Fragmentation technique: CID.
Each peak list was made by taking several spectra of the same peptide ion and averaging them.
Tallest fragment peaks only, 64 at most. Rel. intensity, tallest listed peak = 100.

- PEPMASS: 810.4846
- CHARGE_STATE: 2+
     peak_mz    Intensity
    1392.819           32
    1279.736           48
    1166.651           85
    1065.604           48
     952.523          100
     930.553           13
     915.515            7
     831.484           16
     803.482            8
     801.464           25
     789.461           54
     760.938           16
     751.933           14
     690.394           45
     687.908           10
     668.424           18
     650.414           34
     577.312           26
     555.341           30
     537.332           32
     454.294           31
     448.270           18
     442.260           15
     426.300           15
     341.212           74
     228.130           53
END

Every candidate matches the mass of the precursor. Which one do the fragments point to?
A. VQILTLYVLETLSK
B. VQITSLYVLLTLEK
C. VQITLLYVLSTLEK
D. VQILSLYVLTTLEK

A, sequence VQILTLYVLETLSK.

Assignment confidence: firm, 99%
Peak identities:
| m/z | ion |
|---|---|
| 228.130 | b2 |
| 341.212 | b3 |
| 426.300 | a4 |
| 448.270 | y4 |
| 454.294 | b4 |
| 537.332 | b5-H2O |
| 555.341 | b5 |
| 577.312 | y5 |
| 650.414 | b6-H2O |
| 668.424 | b6 |
| 687.908 | y12-H2O^2 |
| 690.394 | y6 |
| 751.933 | y13-H2O^2 |
| 760.938 | y13^2 |
| 789.461 | y7 |
| 801.464 | prec-H2O^2 |
| 803.482 | a7 |
| 831.484 | b7 |
| 930.553 | b8 |
| 952.523 | y8 |
| 1065.604 | y9 |
| 1166.651 | y10 |
| 1279.736 | y11 |
| 1392.819 | y12 |